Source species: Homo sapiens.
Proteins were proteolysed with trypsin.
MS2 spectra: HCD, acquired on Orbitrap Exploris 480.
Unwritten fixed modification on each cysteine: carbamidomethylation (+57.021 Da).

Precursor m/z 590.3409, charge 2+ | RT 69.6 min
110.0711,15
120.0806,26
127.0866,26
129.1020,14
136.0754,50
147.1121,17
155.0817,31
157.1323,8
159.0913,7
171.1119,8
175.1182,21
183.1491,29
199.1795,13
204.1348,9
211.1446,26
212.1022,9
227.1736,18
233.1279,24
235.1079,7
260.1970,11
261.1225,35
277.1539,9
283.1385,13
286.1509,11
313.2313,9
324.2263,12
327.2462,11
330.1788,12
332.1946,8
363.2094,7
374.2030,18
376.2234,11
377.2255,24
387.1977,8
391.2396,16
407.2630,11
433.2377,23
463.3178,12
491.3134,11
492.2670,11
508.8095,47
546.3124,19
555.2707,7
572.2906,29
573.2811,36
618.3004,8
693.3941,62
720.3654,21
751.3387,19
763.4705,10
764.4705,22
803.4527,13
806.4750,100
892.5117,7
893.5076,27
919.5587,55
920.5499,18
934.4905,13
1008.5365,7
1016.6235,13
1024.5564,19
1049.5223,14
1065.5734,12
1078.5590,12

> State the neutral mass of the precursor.
1178.667 Da, which is the difference m/z − 1.00728 multiplied by 2.

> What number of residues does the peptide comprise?
Residue count: 10.

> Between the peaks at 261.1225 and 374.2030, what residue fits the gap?
Here the gap is 113.0805, a match for leucine or isoleucine (L/I) with its residue mass of 113.0841.

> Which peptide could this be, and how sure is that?
YPILFLTQGK (firm)

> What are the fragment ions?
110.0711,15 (unknown)
120.0806,26 (immonium F)
127.0866,26 (unknown)
129.1020,14 (y1-H2O)
136.0754,50 (immonium Y)
147.1121,17 (y1)
155.0817,31 (unknown)
157.1323,8 (unknown)
159.0913,7 (unknown)
171.1119,8 (unknown)
175.1182,21 (unknown)
183.1491,29 (unknown)
199.1795,13 (unknown)
204.1348,9 (y2)
211.1446,26 (unknown)
212.1022,9 (unknown)
227.1736,18 (unknown)
233.1279,24 (a2)
235.1079,7 (unknown)
260.1970,11 (unknown)
261.1225,35 (b2)
277.1539,9 (unknown)
283.1385,13 (unknown)
286.1509,11 (unknown)
313.2313,9 (unknown)
324.2263,12 (internal PIL)
327.2462,11 (unknown)
330.1788,12 (unknown)
332.1946,8 (y3)
363.2094,7 (unknown)
374.2030,18 (b3)
376.2234,11 (unknown)
377.2255,24 (unknown)
387.1977,8 (unknown)
391.2396,16 (unknown)
407.2630,11 (unknown)
433.2377,23 (y4)
463.3178,12 (unknown)
491.3134,11 (unknown)
492.2670,11 (unknown)
508.8095,47 (y9^2)
546.3124,19 (unknown)
555.2707,7 (unknown)
572.2906,29 (unknown)
573.2811,36 (unknown)
618.3004,8 (unknown)
693.3941,62 (y6)
720.3654,21 (unknown)
751.3387,19 (unknown)
763.4705,10 (unknown)
764.4705,22 (unknown)
803.4527,13 (unknown)
806.4750,100 (y7)
892.5117,7 (unknown)
893.5076,27 (unknown)
919.5587,55 (y8)
920.5499,18 (unknown)
934.4905,13 (unknown)
1008.5365,7 (unknown)
1016.6235,13 (y9)
1024.5564,19 (unknown)
1049.5223,14 (unknown)
1065.5734,12 (unknown)
1078.5590,12 (unknown)

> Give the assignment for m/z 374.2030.
That's b3 at m/z 374.2030, in other words the first 3 residues (YPI), charge 1+.

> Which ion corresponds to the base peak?
At m/z 806.4750 the ion is y7, which denotes the last 7 residues (LFLTQGK), charge 1+.

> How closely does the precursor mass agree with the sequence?
From the calculated m/z, 590.3422, an error of -2.3 ppm follows.

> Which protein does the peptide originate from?
Glycerophosphocholine phosphodiesterase GPCPD1 (GPCPD1, Q9NPB8), residues 519 to 528.